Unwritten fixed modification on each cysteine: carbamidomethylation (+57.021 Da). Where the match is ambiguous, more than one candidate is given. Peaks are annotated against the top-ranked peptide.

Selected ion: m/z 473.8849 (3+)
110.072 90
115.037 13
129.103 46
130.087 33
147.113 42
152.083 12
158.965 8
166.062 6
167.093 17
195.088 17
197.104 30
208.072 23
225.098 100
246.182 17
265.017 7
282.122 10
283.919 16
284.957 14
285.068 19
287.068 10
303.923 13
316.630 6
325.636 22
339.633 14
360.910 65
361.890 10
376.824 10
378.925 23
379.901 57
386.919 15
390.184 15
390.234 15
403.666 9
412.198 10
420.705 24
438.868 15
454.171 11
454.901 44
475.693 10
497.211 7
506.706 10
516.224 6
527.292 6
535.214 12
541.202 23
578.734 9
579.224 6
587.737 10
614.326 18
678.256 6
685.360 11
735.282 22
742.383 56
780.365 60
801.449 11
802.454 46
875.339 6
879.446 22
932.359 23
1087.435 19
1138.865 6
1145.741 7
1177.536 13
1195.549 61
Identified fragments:
ion	m/z
y1 +K	147.113
y2 +V	246.182
y4 +GS	390.234
y5 +H	527.292
y6 +S	614.326
y7 +A	685.360
y8 +G	742.383
y9 +H	879.446
y12 +SND	1195.549
b2 +SH	225.098
b5 +SND	541.202
b6 +H	678.256
b6 2+	339.633
b7 +G	735.282
b8 2+ +A	403.666
b11 +SHG	1087.435
b12 2+ +S	587.737
y1-H2O	129.103
y1-NH3	130.087
y12-H2O	1177.536
b9-H2O	875.339
b10-H2O 2+	506.706
b11-H2O 2+	535.214
b12-H2O 2+	578.734
b12-NH3 2+	579.224
a2	197.104
internal-HG-CO	167.093
internal-HG	195.088
internal-SHG	282.122
internal-HSND	454.171
immonium H	110.072
Best hit: SHSNDHGASHGSVK
Confidence in the match: 99%
Modifications: none; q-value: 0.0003; Measured neutral mass: 1418.633 Da

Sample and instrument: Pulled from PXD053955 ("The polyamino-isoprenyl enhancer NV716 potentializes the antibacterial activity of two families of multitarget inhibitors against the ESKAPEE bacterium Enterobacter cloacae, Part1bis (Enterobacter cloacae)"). Sample species: Enterobacter cloacae. Cells treated overnight with probe plus NV716 were bead-lysed, clicked to desthiobiotin-PEG3-azide and enriched on streptavidin. Proteins ran briefly into a NuPAGE gel and were trypsin digested. LC-MS/MS ran on a Q Exactive Plus with HCD, label-free quantification. Recorded for this sample: strain: ATCC 23355; material: cell lysate; extract: streptavidin enrichment of click-labelled proteins. Enzyme: trypsin. These spectra were measured on Q Exactive Plus. Charge deconvolution was applied to those fragments whose charge was readable.